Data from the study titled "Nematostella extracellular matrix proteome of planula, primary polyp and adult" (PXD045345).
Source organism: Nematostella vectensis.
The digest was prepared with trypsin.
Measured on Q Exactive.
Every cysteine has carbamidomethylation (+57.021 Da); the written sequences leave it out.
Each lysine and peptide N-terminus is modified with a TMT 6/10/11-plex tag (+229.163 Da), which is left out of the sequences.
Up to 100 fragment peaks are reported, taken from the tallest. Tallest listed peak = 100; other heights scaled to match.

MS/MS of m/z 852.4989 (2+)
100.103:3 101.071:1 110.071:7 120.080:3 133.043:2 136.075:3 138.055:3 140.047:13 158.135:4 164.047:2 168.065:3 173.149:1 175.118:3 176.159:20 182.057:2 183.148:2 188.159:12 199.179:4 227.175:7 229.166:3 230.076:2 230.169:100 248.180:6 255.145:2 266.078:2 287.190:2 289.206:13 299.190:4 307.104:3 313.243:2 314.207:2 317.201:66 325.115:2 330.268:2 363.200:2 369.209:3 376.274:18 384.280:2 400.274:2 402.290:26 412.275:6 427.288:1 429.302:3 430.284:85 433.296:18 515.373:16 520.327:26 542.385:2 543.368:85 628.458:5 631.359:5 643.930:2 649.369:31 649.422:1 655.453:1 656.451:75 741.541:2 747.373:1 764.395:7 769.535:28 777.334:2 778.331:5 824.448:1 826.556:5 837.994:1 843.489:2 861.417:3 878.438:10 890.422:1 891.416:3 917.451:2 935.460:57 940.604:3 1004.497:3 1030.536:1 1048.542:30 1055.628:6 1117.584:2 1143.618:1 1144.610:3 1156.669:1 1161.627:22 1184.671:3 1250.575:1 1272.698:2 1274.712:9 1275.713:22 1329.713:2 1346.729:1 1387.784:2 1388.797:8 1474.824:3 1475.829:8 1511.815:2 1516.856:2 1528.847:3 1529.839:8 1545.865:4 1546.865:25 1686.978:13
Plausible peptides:
1. SIILIGNDESGK (99%)
PTMs: only the fixed ones
Formula: C69[13C]8H132N16[15N]2O24
Theoretical neutral mass: 1702.9871 Da
Precursor mass error: -2.3 ppm
Bond coverage: 11 of 11
Source protein: Dynein light intermediate chain (NEMVEDRAFT_v1g40628, A7RRH9)
Residues: 20-31
Precursor neutral mass: 1702.983 Da
Annotation:
199.179  internal II-CO
227.175  internal II
230.076  internal ND
230.169  intact tag
289.206  a1
317.201  b1
376.274  y1
402.290  a2
412.275  b2-H2O
430.284  b2
433.296  y2
515.373  a3
520.327  y3
543.368  b3
628.458  a4
631.359  y4-H2O
649.369  y4
656.451  b4
741.541  a5
747.373  y5-NH3
764.395  y5
769.535  b5
826.556  b6
843.489  precursor-H2O++
861.417  y6-NH3
878.438  y6
917.451  y7-H2O
935.460  y7
940.604  b7
1030.536  y8-H2O
1048.542  y8
1055.628  b8
1143.618  y9-H2O
1144.610  y9-NH3
1156.669  a9
1161.627  y9
1184.671  b9
1274.712  y10
1387.784  y11